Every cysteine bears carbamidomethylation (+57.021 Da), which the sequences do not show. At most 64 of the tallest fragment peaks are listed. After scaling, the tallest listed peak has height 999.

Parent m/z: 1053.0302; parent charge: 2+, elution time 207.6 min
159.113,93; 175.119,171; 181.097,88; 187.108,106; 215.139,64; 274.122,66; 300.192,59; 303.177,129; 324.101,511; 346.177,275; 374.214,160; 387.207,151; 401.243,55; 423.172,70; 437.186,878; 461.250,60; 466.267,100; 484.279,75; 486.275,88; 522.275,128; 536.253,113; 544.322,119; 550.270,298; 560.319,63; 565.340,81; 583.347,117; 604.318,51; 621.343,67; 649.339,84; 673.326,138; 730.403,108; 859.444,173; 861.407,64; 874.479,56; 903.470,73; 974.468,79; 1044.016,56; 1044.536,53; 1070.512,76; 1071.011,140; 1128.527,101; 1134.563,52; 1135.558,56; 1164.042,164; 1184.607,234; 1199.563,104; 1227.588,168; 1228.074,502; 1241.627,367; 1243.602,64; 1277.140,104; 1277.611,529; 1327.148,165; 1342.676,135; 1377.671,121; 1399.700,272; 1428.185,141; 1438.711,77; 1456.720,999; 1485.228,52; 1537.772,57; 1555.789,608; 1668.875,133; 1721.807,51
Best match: YCLIVGGTGPLDEWGIAGAR
Probability: 99%
Chemical formula: C94H145N25O28S
Monoisotopic mass: 2104.0412 Da
Matched intensity: 58%
Bond coverage: 15 of 19
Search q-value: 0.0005
Measured neutral mass: 2104.046 Da
Peptide ends: one end was not made by the enzyme
Residues the ladder does not order: Y1-C2, P10-L11, G15-I16, G18-A19
Identified fragments: y1 at 175.119, y3 at 303.177, y4 at 374.214, y6 at 544.322, y7 at 730.403, y8 at 859.444, y9 at 974.468, y11 at 1184.607, y12 at 1241.627, y13 at 1342.676, y14 at 1399.700, y15 at 1456.720, y16 at 1555.789, y17 at 1668.875, b2 at 324.101, b3 at 437.186, b4 at 550.270, b5 at 649.339, y15-H2O at 1438.711, y16-H2O at 1537.772, a4 at 522.275, a5 at 621.343, precursor-H2O(2+) at 1044.016, int. CL at 274.122, int. CLI at 387.207, int. CLIV at 486.275

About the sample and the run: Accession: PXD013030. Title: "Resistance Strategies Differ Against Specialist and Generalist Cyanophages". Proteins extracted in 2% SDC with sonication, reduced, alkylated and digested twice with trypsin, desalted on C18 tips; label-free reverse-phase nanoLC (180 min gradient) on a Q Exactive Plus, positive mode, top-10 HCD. Sample details: organism: Synechococcus; treatment: cyanophage infection. The digesting enzyme was trypsin. Fragment ions were generated by HCD.